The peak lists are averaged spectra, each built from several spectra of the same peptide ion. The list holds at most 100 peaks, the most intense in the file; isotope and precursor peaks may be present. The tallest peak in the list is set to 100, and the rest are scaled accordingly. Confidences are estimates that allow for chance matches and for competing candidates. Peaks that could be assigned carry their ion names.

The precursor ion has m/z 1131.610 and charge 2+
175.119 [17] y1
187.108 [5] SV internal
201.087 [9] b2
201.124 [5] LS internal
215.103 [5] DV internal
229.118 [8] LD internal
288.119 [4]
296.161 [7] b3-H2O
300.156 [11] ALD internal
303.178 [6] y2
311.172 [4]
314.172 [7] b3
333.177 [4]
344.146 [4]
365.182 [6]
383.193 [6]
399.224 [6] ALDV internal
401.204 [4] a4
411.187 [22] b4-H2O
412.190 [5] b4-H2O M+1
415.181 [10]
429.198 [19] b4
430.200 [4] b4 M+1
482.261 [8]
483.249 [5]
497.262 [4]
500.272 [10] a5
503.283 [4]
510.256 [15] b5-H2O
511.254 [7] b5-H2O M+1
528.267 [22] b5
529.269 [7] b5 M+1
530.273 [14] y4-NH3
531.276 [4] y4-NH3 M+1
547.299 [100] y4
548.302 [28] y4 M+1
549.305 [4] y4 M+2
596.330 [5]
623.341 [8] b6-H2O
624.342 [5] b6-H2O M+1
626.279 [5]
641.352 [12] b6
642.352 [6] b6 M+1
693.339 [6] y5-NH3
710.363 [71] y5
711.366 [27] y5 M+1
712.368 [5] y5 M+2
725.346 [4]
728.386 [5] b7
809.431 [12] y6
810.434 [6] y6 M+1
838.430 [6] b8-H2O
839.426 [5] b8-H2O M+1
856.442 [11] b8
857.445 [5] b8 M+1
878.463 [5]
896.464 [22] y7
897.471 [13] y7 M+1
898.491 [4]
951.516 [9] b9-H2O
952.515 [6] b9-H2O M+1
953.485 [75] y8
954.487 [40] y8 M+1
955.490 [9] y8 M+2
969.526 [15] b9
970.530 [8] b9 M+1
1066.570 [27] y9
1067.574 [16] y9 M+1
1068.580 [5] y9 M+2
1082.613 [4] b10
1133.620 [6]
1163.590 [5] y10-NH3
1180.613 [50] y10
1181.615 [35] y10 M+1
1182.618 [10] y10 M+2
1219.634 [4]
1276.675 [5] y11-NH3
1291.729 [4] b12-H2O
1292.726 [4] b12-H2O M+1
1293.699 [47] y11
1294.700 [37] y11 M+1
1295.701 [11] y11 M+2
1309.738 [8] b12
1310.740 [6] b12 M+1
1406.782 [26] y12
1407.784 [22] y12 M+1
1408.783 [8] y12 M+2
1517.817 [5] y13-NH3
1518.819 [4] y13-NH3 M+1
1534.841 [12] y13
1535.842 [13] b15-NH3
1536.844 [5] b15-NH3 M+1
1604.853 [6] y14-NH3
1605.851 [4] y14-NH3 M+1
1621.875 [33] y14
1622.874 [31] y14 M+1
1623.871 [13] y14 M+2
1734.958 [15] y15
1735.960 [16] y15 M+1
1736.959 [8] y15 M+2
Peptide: EALDVLSQLLNLGSVYPFQR
ID confidence: confident, 99%
Mods: none
Monoisotopic mass: 2261.2056 Da
Explained intensity: 93%
Protein's organism: Escherichia coli

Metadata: The sample under study is from Escherichia coli. The data were collected using HCD fragmentation.